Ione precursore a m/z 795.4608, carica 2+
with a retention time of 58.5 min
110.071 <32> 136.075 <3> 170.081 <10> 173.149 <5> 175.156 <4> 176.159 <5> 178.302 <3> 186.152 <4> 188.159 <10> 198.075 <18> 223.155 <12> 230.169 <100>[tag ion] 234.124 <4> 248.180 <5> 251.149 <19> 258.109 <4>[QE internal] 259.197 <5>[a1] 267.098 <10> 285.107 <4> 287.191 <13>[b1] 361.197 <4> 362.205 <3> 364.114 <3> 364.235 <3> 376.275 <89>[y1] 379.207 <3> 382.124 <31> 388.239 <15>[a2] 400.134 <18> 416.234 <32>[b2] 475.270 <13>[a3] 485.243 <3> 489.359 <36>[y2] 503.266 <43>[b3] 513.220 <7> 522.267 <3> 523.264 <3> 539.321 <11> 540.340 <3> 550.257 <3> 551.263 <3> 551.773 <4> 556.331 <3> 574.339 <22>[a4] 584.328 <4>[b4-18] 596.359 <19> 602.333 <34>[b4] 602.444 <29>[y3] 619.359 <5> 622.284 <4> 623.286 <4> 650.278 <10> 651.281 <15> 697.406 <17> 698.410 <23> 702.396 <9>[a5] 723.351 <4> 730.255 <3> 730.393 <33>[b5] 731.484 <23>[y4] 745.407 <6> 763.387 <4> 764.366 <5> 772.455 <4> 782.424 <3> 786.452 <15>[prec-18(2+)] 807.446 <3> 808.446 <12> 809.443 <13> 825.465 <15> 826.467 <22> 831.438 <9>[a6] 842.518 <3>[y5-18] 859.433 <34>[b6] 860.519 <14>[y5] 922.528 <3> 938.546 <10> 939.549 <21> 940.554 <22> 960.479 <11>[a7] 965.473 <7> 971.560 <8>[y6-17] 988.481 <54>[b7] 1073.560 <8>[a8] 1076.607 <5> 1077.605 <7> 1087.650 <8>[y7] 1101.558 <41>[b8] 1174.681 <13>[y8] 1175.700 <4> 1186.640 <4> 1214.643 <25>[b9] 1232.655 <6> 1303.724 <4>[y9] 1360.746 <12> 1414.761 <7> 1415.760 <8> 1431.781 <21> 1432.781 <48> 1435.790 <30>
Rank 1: [TMT6plex]-GESVQEELLK[TMT6plex]
Estimated probability: 0.99
Modifications: a TMT 6/10/11-plex tag on the N-terminus and a TMT 6/10/11-plex tag on K10
Elemental formula: C64[13C]8H122N14[15N]2O23
Mass error: -0.5 ppm
Matched intensity: 53%
Backbone bonds with an ion: 9 of 9
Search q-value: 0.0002
Protein's organism: Mus musculus
Precursor neutral mass: 1588.907 Da
Order not fixed by the main ion series: none

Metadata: The study's record names Homo sapiens and Mus musculus. Sample conditions: method: TMT isobaric labelling, high pH reversed-phase fractionation, nanoLC-MS/MS DDA; fraction: fraction 7. The digesting enzyme was trypsin. Spectra were acquired by HCD fragmentation.